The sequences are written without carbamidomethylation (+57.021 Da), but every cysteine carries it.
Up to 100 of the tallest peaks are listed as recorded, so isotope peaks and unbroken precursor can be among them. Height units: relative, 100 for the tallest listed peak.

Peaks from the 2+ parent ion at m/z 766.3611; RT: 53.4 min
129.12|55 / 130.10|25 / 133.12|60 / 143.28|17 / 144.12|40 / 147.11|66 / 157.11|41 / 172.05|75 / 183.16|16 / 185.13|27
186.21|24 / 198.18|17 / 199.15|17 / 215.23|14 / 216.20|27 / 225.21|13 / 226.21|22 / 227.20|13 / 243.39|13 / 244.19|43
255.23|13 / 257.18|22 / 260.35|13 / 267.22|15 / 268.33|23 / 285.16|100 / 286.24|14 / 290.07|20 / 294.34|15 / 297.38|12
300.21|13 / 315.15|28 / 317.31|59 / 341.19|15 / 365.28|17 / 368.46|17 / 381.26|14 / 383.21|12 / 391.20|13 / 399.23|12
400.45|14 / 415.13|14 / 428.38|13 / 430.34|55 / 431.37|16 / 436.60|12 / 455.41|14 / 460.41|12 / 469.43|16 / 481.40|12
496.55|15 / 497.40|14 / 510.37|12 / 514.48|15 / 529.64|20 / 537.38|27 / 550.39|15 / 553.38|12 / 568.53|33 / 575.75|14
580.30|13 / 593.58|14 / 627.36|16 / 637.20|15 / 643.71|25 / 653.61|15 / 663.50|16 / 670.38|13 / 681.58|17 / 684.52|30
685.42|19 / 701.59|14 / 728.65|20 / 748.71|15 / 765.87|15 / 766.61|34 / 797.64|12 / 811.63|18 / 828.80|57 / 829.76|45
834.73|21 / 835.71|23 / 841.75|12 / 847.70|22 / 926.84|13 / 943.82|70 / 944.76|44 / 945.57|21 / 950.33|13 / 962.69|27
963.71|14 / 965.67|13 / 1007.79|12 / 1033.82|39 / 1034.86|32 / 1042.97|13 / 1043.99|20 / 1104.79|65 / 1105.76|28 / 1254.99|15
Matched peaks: y1 = 147.11; y10 = 1104.79; y1-H2O = 129.12; a2 = 157.11; y9 = 1033.82; y9 13C = 1034.86; y6 = 684.52; y10 13C = 1105.76; b2 = 185.13; y5 = 537.38; y8 = 962.69; y7 = 847.70; y3 = 365.28; y2 = 294.34; y8 13C = 963.71; b3 = 300.21; b4 = 428.38; b6-NH3 = 553.38; b5-H2O = 481.40
Sequence: LAN[Deamidated]QAADYFGDAFK
Chance of being right: 0.95
Not ruled out: -
Modifications: deamidation on N3
Precursor error: +5.6 ppm
Explained intensity: 23%
Backbone bonds with an ion: 11 of 13
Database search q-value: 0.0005
Order taken from the database: L1-A2, G10-D11

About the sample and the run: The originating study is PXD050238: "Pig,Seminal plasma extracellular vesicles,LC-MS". Sample: Sus scrofa domesticus. The sample: strain: Yorkshire; material: seminal plasma extracellular vesicles; extract: ultracentrifugation-isolated vesicles, urea lysis, FASP trypsin digest. The protease used was trypsin. Measured on Orbitrap Fusion (HCD). Fragment m/z values are accurate only to about 0.5.